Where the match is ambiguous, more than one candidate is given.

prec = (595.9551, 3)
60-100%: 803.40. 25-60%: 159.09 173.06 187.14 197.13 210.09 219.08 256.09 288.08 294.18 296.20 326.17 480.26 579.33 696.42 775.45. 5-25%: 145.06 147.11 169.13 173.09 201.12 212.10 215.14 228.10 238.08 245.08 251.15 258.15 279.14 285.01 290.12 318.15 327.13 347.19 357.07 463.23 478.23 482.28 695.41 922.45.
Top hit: DGTAASMVLHPLDMAEK - 0.90
Matched intensity: 37%
Bonds covered: 5 of 16
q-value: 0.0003
Source protein: DnaJ subfamily C member 7 (MMYC01_206586, A0A175W0K6)
Position in protein: 326-342
Species: Madurella mycetomatis
Observed mass: 1784.843 Da
Fragment ions: 147.11 is y1; 347.19 is y3; 478.23 is y4; 803.40 is y7; 173.06 is b2; 258.15 is y2-H2O; 922.45 is y8-H2O; 256.09 is b3-H2O; 327.13 is b4-H2O; 145.06 is a2; 290.12 is internal ASM; 318.15 is internal SMV; 326.17 is internal PLD; 463.23 is internal HPLD

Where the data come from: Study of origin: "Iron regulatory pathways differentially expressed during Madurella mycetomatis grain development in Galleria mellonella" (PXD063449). The sample was prepared from Madurella mycetomatis. Proteins were cut into peptides with trypsin. Precursors were fragmented using HCD; instrument: Q Exactive.